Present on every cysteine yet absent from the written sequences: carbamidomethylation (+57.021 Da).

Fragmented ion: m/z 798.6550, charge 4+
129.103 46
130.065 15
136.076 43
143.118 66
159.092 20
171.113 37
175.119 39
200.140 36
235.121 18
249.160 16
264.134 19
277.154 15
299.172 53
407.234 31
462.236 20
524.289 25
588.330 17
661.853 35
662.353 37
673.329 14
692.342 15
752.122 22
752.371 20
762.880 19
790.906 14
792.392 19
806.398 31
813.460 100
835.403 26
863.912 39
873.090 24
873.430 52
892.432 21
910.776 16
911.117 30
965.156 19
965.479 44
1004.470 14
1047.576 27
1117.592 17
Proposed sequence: unknown
Observed mass: 3190.591 Da

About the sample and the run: organism=Homo sapiens. Recorded for this sample: material: lens fiber cells; extract: urea-insoluble fraction; lens region: outer nucleus. The enzyme used for digestion was trypsin. Instrument: Q Exactive; fragmentation: HCD.